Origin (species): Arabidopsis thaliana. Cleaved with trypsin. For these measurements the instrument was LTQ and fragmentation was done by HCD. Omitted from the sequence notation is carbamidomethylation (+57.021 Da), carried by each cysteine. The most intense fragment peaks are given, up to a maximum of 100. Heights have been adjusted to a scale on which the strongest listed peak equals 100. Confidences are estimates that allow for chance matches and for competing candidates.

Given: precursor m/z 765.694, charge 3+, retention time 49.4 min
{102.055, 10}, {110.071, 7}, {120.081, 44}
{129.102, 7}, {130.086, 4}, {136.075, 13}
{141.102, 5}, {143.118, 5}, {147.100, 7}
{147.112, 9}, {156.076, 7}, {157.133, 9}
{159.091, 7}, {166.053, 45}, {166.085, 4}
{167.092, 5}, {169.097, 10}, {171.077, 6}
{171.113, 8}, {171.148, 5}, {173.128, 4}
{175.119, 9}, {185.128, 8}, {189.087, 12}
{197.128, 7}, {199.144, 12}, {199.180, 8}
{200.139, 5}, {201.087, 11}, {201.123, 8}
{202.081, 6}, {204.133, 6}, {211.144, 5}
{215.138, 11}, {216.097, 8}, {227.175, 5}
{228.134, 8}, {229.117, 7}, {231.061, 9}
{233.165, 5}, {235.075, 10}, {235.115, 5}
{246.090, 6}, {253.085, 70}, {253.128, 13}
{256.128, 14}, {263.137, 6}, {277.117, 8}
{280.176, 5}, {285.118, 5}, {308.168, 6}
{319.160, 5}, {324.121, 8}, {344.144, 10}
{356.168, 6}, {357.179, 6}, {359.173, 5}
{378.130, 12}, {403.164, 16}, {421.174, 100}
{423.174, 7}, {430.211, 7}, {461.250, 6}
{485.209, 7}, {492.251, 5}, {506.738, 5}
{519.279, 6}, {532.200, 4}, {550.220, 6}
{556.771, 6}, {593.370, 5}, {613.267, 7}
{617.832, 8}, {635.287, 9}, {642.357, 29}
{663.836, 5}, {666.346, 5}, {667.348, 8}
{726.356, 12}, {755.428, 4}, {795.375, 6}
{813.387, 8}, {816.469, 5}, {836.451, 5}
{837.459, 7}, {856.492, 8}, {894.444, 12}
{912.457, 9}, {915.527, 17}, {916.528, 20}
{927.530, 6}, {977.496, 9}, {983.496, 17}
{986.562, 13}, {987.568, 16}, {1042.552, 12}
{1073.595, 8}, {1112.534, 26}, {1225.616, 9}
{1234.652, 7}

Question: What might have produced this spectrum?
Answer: AFHEQLSVAEITNSAFEPASM[+15.9949]
Reliability: 99%

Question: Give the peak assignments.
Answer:
421.174 y4
253.085 y2
166.053 y1
120.081 immonium F
1112.534 b10
983.496 b9
403.164 y4-H2O
256.128 internal PAS
894.444 b8-H2O
726.356 b6
189.087 y2-CH4SO
215.138 internal IT
201.087 internal AE
235.075 y2-H2O
169.097 internal PA
102.055 immonium E
912.457 b8
1225.616 b11
277.117 internal FE
216.097 internal TN
324.121 y3
201.123 internal LS
171.113 internal VA
813.387 b7
110.071 immonium H
485.209 b4
197.128 internal IT-H2O
613.267 b5
556.771 b10++
356.168 b3
202.081 internal NS
550.220 y5
795.375 b7-H2O
143.118 internal VA-CO
663.836 b12++
492.251 b9++
141.102 internal PA-CO
532.200 y5-H2O
173.128 internal LS-CO

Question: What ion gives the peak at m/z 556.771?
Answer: That peak, m/z 556.771, is b10++: the first 10 residues (AFHEQLSVAE), charge 2+.

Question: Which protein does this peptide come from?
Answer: Tubulin alpha-2 chain (TUBA2, B9DGT7), residues 281 to 301; it is shared, with other genes numbering 4.

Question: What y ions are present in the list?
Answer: y1, y2, y3, y4 and y5.

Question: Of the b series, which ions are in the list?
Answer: b3, b4, b5, b6, b7, b8, b9, b10, b11 and b12.